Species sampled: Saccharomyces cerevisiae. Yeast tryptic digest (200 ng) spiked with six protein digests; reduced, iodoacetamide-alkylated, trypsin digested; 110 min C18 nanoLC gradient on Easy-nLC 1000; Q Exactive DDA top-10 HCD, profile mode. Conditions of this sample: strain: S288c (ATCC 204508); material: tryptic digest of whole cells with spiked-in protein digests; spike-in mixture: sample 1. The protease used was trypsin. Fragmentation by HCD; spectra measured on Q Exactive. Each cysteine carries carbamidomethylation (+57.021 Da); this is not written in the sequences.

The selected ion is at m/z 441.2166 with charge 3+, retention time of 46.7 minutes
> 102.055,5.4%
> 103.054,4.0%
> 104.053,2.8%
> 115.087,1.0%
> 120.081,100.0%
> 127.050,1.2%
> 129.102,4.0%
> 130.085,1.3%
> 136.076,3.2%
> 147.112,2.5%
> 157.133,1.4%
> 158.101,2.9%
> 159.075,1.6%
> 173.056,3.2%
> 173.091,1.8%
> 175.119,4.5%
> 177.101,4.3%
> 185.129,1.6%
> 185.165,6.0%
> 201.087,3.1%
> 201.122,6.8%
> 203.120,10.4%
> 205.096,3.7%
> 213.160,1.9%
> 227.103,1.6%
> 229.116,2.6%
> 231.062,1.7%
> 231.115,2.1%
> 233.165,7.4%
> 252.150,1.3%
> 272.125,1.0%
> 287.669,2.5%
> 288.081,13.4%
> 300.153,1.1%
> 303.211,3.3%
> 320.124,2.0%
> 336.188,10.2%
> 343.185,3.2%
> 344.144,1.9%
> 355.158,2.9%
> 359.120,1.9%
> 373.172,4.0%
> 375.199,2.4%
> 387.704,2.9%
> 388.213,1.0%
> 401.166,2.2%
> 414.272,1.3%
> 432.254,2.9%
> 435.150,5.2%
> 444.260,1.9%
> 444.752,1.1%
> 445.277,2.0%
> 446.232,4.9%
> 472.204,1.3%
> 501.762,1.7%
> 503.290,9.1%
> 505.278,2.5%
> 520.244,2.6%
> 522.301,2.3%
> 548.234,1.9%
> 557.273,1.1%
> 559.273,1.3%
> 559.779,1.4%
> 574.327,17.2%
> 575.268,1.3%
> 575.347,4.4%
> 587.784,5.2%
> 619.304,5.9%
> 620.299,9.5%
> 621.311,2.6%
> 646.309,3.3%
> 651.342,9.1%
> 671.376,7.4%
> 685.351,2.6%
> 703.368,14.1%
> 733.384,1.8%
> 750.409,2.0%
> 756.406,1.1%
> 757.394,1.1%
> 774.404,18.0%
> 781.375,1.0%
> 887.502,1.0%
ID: FGDDIAEAAERK
Posterior probability: 99%
PTMs: none
Chemical formula: C56H88N16O21
Calculated monoisotopic mass: 1320.6310 Da
Precursor error: -2.3 ppm
Backbone bonds with an ion: 11 of 11
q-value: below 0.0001
Source protein: Asparagine--tRNA ligase, cytoplasmic (DED81, P38707)
Taxon: Saccharomyces cerevisiae
What each peak is:
mz,ion
147.11,y1
303.21,y2
432.25,y3
503.29,y4
252.15,y4++
574.33,y5
287.67,y5++
703.37,y6
774.40,y7
387.70,y7++
887.50,y8
501.76,y9++
559.27,y10++
587.78,y11++
205.10,b2
320.12,b3
435.15,b4
548.23,b5
129.10,y1-H2O
130.09,y1-NH3
685.35,y6-H2O
343.19,y6-H2O++
756.41,y7-H2O
177.10,a2
157.13,internal-IA-CO
173.06,internal-GD
173.09,internal-AE-CO
185.13,internal-IA
201.09,internal-AE
201.12,internal-DI-CO
229.12,internal-DI
231.06,internal-DD
288.08,internal-GDD
300.15,internal-DIA
344.14,internal-DDI
401.17,internal-GDDI
102.06,imm. E
120.08,imm. F
559.78,y10++ isotope